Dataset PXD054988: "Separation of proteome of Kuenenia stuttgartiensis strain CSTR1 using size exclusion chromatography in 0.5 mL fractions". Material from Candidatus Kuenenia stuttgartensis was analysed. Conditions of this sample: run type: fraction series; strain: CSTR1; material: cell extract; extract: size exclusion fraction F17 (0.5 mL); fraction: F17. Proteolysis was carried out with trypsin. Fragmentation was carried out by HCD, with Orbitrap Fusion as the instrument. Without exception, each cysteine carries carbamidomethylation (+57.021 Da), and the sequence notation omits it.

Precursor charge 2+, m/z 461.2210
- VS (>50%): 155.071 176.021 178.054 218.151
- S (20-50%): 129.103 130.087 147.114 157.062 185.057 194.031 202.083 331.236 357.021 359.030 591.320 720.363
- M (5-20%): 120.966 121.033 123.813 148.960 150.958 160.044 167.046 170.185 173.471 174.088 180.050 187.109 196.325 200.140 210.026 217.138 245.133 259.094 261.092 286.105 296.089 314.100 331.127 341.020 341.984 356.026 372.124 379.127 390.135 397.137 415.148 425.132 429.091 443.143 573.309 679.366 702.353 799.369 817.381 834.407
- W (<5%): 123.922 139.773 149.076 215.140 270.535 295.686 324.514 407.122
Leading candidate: SNEEMLAK, probability 99%
Mods: none
Chemical formula: C37H64N10O15S
Monoisotopic mass: 920.4273 Da
Precursor error: +0.1 ppm
Backbone bonds with an ion: 6 of 7
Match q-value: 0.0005
Observed mass: 920.427 Da
Peak labels:
129.103	y1-H2O
130.087	y1-NH3
147.114	y1
174.088	a2
185.057	b2-NH3
200.140	y2-H2O
202.083	b2
218.151	y2
314.100	b3-NH3
331.127	b3
331.236	y3
372.124	internal EEM-H2O
390.135	internal EEM
443.143	b4-NH3
573.309	y5-H2O
591.320	y5
702.353	y6-H2O
720.363	y6
817.381	y7-NH3
834.407	y7